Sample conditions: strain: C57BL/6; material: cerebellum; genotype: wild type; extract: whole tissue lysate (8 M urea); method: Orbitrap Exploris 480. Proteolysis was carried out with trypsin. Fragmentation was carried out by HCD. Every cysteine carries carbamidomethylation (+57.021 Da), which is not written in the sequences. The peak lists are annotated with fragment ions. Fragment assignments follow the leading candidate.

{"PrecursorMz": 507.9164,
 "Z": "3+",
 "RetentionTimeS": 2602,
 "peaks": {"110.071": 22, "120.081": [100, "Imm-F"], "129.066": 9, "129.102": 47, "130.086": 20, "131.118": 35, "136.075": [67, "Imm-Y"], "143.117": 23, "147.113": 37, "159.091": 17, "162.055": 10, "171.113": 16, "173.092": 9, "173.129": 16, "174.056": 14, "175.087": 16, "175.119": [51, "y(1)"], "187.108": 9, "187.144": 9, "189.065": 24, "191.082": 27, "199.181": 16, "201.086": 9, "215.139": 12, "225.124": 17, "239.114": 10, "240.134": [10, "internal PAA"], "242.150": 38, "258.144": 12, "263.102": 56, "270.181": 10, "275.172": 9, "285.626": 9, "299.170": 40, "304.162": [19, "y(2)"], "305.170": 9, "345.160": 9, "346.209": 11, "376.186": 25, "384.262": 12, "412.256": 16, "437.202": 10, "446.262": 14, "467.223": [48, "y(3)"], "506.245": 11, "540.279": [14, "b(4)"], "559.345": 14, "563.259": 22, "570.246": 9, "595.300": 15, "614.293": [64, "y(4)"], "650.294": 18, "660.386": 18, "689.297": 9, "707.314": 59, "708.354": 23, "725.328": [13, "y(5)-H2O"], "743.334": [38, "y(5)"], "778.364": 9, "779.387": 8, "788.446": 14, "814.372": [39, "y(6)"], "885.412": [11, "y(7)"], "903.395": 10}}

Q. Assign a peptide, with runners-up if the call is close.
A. YKFTPAAEFYER (near certain)